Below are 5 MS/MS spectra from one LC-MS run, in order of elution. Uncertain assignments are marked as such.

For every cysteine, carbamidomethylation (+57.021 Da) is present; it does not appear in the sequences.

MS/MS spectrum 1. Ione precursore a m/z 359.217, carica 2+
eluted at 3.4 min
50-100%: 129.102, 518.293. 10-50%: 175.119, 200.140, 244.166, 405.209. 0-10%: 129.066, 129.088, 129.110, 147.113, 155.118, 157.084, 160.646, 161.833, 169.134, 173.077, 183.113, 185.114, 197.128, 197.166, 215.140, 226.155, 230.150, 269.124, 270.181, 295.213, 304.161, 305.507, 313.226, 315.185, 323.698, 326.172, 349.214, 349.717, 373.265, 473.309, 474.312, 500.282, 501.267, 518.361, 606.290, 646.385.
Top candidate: none found

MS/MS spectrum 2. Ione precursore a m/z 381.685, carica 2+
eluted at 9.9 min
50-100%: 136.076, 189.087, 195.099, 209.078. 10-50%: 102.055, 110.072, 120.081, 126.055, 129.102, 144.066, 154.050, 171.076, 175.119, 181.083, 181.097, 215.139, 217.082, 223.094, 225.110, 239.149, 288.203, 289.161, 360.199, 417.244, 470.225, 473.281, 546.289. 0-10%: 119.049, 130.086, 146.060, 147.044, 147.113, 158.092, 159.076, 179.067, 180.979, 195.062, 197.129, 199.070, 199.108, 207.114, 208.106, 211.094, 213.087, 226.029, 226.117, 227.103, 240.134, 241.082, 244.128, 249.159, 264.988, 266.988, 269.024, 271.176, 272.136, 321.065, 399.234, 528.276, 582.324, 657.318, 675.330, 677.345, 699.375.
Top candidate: no confident match

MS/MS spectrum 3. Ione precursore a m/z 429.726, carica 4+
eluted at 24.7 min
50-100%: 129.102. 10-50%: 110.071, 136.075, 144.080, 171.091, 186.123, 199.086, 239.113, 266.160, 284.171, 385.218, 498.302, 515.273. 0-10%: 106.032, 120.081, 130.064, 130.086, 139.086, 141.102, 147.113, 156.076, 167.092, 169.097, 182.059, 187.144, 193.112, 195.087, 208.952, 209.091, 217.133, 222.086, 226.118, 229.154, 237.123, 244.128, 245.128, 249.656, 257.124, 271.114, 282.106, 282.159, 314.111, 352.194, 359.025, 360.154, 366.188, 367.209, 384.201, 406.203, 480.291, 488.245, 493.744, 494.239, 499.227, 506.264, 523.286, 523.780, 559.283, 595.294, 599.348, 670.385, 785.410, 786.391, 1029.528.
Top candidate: unknown

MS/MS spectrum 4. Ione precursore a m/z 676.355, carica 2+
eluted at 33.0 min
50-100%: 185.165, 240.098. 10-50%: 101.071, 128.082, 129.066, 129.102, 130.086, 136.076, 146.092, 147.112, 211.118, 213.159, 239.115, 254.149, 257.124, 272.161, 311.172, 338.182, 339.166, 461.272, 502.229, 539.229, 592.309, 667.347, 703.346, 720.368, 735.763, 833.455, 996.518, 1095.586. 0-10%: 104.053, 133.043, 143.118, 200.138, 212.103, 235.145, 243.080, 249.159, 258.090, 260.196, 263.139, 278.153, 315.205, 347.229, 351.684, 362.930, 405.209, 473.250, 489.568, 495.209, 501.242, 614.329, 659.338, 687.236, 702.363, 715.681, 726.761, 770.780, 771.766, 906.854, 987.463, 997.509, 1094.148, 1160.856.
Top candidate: unknown

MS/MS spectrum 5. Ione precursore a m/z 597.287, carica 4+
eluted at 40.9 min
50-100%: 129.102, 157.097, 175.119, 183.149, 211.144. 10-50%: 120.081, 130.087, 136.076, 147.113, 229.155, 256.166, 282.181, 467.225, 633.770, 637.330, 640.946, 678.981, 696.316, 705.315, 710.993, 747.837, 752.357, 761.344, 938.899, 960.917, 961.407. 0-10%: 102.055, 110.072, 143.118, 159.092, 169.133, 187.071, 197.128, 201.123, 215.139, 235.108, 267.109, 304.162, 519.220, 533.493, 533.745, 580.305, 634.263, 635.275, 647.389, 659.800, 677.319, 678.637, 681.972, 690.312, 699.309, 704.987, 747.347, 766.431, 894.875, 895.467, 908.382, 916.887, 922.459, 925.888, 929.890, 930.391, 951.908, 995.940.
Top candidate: no peptide assigned

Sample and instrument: Taxon: Salmo salar. Sample details: material: blood serum. The protein sample was treated with trypsin for digestion. How were the spectra acquired? On Q Exactive, using HCD.